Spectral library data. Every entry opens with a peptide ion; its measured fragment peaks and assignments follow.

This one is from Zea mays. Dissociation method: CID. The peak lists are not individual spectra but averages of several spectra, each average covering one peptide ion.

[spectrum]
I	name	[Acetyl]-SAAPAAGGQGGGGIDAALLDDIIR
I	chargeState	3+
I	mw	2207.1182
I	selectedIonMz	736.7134
[272.117, 0.20] "b3";[369.169, 0.08] "b4";[371.192, 0.10] "internal IDAA";[401.280, 0.10] "y3";[440.206, 0.14] "b5";[469.713, 0.08];[482.228, 0.15] "internal PAAGGQ";[505.227, 0.12];
[516.305, 0.23] "y4";[539.247, 0.11];[540.750, 0.11];[596.270, 0.11];[631.331, 0.69] "y5";[653.288, 0.09];[692.296, 0.09];[693.283, 0.07];
[699.294, 0.07];[710.311, 0.36];[744.414, 1.00] "y6";[770.330, 0.09];[781.346, 0.09];[795.396, 0.12];[810.362, 0.07] "b10";[823.395, 0.22];
[841.372, 0.09];[857.498, 0.70] "y7";[885.448, 0.07];[928.534, 0.40] "y8";[938.422, 0.31];[959.987, 0.09] "y21-H2O 2+";[968.994, 0.62] "y21 2+";[999.568, 0.24] "y9";
[1009.457, 0.19];[1080.494, 0.20];[1114.595, 0.43] "y10";[1227.677, 0.05] "y11"
Confidence: confident